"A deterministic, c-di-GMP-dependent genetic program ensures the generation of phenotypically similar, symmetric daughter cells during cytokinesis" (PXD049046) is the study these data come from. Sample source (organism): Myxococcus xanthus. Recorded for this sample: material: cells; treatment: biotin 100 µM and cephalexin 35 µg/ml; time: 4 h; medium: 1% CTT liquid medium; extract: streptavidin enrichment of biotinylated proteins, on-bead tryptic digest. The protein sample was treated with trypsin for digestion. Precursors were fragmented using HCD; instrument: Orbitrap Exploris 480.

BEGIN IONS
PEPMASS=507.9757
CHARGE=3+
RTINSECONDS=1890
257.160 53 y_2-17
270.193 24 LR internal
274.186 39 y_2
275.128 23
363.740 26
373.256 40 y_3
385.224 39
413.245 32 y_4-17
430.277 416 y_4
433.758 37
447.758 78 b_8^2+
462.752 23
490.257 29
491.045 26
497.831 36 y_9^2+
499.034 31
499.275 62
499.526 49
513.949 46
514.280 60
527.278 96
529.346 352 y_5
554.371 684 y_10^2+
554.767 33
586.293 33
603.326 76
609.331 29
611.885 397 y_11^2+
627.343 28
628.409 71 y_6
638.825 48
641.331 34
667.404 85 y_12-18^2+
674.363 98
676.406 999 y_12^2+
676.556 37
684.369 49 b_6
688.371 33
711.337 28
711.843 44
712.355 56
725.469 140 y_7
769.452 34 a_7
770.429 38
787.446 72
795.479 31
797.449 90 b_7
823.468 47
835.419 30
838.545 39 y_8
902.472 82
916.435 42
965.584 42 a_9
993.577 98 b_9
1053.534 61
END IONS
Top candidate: GLEDLRLPVVGVVR
How sure: 99%
Next best: n/a
Calculated monoisotopic mass: 1520.9039 Da
Precursor mass error: +0.9 ppm
Cleavages seen: 11 of 13
Protein: Diiron oxygenase (MXAN_1292, Q1DCS4)
Taxon: Myxococcus xanthus
Neutral mass: 1520.905 Da
Likely also present: LDLAEIWR (2+, m/z 508.28): 603.326 (y_4) | 674.363 (y_5) | 787.446 (y_6) | 902.472 (y_7)